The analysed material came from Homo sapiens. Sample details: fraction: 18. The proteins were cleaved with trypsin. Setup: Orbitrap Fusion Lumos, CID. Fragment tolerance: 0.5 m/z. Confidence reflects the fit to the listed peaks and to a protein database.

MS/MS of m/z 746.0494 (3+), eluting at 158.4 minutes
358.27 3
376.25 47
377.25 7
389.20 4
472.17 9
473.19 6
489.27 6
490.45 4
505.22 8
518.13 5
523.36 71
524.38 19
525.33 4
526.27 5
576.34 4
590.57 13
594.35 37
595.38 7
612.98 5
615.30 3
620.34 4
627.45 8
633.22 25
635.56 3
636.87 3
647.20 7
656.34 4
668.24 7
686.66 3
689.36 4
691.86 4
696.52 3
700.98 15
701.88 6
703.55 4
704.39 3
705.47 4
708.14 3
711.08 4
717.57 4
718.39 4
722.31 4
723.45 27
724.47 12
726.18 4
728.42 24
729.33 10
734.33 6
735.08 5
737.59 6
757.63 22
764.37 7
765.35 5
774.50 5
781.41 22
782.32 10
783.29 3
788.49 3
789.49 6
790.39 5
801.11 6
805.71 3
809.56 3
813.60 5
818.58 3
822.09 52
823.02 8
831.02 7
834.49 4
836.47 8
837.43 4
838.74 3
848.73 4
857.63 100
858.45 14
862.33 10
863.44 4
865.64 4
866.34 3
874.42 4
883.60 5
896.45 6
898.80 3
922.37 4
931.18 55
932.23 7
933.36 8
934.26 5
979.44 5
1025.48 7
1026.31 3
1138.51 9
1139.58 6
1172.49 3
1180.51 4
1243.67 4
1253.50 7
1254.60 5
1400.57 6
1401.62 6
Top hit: NQDNPVIDEIDFLEAFK[+229.1629], 0.99
Chemical formula: C98[13C]4H155N22[15N]O33 | Calculated monoisotopic mass: 2235.1262 Da | Error: +0.1 ppm | Share of listed intensity explained: 64% | Cleavages seen: 13 of 16 | Protein match: ATPase family gene 2 protein homolog B (AFG2B, Q9BVQ7) | Taxon: Homo sapiens | Measured neutral mass: 2235.126 Da
Fragment ions: 376.25 is y1, 523.36 is y2, 594.35 is y3, 723.45 is y4, 836.47 is y5, 728.42 is y10++, 834.49 is y12++, 472.17 is b4, 668.24 is b6, 781.41 is b7, 896.45 is b8, 1025.48 is b9, 1138.51 is b10, 1253.50 is b11, 1400.57 is b12, 700.98 is b12++, 757.63 is b13++, 822.09 is b14++, 857.63 is b15++, 931.18 is b16++, 576.34 is y3-H2O, 764.37 is b7-NH3, 377.25 is y1 isotope, 524.38 is y2 isotope, 595.38 is y3 isotope, 724.47 is y4 isotope, 782.32 is b7 isotope, 837.43 is y5 isotope, 1026.31 is b9 isotope, 1139.58 is b10 isotope, 1254.60 is b11 isotope, 1401.62 is b12 isotope